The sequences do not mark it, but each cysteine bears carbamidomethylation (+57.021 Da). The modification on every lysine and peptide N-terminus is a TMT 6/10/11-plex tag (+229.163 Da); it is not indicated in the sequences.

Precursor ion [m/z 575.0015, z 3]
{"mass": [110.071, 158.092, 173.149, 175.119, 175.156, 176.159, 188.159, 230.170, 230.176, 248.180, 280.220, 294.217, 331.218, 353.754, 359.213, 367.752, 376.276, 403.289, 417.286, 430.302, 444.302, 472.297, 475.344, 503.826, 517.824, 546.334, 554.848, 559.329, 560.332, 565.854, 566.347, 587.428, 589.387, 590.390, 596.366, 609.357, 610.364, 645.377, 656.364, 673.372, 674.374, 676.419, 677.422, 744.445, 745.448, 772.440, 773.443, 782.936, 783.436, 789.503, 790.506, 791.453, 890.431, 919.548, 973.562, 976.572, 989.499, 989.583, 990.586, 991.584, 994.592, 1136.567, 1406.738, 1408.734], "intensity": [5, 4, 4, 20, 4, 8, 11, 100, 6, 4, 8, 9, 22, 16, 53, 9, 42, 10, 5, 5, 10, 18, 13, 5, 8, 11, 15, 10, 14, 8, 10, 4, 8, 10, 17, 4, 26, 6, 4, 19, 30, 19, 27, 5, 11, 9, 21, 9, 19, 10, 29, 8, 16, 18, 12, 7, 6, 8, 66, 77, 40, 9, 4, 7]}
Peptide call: KFVGGSGQVTER [fairly confident, 90%]
Molecular formula: C70[13C]8H129N19[15N]2O22
Theoretical neutral mass: 1721.9830 Da
Precursor error: -0.2 ppm
Cleavages seen: 7 of 11
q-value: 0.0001
Ions assigned: y1 175.119, y9 890.431, y10 989.499, y11 1136.567, b1 587.428, b1(2+) 294.217, b2(2+) 367.752, b3(2+) 417.286, b6(2+) 517.824, b7(2+) 546.334, b8(2+) 610.364, y1-17 158.092, cleaved tag 230.170

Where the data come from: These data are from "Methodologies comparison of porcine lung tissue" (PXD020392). The sample is from Sus scrofa domesticus. The study compares lung proteomes of control pigs and pigs that breathed hydrogen sulfide, using this as a test case for MS2, SPS-MS3 and real-time-search MS3 acquisition of TMT-labelled peptides. All conditions are pooled in one TMT 11-plex, so each run holds a mix of control and H2S samples and differs only in acquisition method. Recorded for this sample: material: lung tissue; tmt mix: control and hydrogen sulfide inhalation lung samples; fraction: fraction 4. Proteolytic enzyme: trypsin. Peptides were fragmented with HCD and the spectra were recorded on Orbitrap Fusion Lumos.